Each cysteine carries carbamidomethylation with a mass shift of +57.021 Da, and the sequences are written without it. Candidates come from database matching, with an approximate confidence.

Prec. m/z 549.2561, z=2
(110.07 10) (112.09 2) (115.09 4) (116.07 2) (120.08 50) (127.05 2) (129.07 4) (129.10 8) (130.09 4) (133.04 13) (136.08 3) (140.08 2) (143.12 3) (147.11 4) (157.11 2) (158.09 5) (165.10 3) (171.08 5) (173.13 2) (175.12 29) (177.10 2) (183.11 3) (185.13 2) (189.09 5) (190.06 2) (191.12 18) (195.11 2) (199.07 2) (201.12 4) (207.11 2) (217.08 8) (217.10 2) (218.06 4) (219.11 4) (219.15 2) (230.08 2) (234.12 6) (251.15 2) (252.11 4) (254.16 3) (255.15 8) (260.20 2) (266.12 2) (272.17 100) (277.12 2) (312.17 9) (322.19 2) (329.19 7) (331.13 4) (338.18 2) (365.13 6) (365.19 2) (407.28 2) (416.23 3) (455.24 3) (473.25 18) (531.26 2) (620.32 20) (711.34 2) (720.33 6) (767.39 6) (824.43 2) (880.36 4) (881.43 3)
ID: TDNFFGSPGR - 99%
PTMs: none
Error: +3.5 ppm
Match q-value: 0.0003
Protein: Spermatogenesis-associated protein 6 (Spata6, Q3U6K5)
Residues: 268-277
Peak assignments:
imm R-NH3: 112.09
imm F: 120.08
y1-H2O: 157.11
y1-NH3: 158.09
y1: 175.12
a2: 189.09
b2-H2O: 199.07
b2: 217.08
y3-NH3: 312.17
y3: 329.19
b3: 331.13
y4: 416.23
y5-H2O: 455.24
y5: 473.25
y6: 620.32
y7: 767.39
y8: 881.43

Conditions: The material is from Mus musculus. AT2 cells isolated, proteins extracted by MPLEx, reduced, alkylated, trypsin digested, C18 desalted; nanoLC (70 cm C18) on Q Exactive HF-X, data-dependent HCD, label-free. The sample: strain: C57BL/6J; material: isolated lung alveolar type 2 cells; genotype: Sftpc I73T knock-in (I73T/CreERT). Proteins were cut into peptides with trypsin. Fragmentation: HCD.